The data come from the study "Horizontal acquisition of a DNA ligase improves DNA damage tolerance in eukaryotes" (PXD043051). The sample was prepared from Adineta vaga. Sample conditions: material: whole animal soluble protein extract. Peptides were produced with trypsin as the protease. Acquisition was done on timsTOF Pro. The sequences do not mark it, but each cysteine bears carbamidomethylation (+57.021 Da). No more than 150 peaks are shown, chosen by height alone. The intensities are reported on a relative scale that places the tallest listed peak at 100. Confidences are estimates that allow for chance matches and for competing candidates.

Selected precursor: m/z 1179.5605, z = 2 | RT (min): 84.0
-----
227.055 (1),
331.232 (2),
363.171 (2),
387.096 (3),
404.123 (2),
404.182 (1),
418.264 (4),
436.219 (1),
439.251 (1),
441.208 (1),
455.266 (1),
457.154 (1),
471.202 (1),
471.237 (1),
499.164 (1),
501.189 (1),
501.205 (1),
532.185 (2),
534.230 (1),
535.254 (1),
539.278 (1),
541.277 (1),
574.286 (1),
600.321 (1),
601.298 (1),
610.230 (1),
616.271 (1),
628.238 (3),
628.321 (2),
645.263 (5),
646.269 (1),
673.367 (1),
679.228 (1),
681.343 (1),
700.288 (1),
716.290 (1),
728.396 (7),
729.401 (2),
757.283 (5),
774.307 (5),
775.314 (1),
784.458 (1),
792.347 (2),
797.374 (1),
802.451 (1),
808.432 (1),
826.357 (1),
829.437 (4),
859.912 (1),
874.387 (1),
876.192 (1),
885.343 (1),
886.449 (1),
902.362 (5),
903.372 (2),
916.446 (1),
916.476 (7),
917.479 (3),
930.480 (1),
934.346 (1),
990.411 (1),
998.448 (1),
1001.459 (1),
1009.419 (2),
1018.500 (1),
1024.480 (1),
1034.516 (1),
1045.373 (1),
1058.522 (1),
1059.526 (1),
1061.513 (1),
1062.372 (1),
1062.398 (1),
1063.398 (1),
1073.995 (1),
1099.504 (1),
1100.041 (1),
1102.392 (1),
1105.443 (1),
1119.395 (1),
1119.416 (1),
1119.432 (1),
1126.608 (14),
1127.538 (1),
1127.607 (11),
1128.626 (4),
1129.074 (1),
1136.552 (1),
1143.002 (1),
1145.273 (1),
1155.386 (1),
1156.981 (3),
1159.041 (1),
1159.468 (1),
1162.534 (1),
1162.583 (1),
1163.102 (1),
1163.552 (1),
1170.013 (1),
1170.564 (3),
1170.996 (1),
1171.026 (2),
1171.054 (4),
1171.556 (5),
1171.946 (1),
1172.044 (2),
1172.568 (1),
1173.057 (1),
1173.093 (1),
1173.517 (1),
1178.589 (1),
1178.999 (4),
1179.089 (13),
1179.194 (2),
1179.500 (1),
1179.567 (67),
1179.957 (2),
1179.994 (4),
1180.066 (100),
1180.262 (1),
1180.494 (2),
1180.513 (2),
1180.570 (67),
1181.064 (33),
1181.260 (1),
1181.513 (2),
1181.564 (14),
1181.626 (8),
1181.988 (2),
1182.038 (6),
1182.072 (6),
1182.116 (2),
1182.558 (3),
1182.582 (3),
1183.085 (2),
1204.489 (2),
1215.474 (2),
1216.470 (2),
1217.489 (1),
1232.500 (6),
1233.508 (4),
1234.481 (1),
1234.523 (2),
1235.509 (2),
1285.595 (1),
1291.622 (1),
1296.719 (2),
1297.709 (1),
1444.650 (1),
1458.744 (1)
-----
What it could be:
* QDCLQEQCGLPISTYFSALK 99%
Formula: C102H160N26O34S2
Calculated monoisotopic mass: 2357.1032 Da
Precursor error: +1.4 ppm
Intensity explained: 19%
Cleavages seen: 12 of 19
Order not shown by the fragments: Q1-C3, L4-Q5, P11-I12, Y15-F16, A18-K20
Assigned peaks:
ion	m/z
y3	331.232
y4	418.264
y6	728.396
y7	829.437
y8	916.476
y10	1126.608
y12	1296.719
b3	404.123
b5	645.263
b6	774.307
b7	902.362
b8	1062.398
b9	1119.416
b10	1232.500
b3-NH3	387.096
b5-NH3	628.238
b6-NH3	757.283
b7-NH3	885.343
b8-NH3	1045.373
b9-NH3	1102.392
b10-NH3	1215.474
b5 M+1	646.269
y6 M+1	729.401
b6 M+1	775.314
b7 M+1	903.372
y8 M+1	917.479
b8 M+1	1063.398
y10 M+1	1127.607
b10-NH3 M+1	1216.470
b10 M+1	1233.508